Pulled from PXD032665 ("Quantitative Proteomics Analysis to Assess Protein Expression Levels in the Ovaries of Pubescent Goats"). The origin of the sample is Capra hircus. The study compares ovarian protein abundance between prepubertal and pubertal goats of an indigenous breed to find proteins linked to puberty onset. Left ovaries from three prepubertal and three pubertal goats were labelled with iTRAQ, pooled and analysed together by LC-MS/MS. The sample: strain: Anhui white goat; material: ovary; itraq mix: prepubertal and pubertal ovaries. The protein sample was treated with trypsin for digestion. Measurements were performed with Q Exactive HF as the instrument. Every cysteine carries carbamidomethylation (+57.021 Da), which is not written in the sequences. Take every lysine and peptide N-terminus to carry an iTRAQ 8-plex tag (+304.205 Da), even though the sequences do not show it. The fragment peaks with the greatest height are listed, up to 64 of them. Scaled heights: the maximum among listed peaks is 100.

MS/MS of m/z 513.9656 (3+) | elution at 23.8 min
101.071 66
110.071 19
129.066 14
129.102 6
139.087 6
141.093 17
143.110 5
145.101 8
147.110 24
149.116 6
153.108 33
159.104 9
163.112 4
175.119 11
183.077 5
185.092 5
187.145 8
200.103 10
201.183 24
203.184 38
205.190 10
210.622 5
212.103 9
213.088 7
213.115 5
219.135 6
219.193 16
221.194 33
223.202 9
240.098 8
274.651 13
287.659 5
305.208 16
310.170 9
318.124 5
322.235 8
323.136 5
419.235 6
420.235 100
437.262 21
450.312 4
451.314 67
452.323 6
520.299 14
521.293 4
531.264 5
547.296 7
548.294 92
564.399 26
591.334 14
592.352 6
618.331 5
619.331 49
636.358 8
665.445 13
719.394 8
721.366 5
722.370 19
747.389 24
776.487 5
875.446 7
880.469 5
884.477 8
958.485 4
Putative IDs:
#1 DQAQQTLK (prob. 99%)
Molecular formula: C52[13C]14H114N18[15N]2O21; Precursor error: -8.3 ppm; Explained intensity: 51%; Cleavages seen: 7 of 7; Residues whose order the peaks leave open: none
Assignments:
Imm-Q 101.071
internal QA 200.103
intact tag 305.208
b1 420.235
y1 451.314
a2 520.299
b2-NH3 531.264
b2 548.294
y2 564.399
a3 591.334
b3 619.331
y3 665.445
a4 719.394
b4 747.389
b5 875.446
b6-H2O 958.485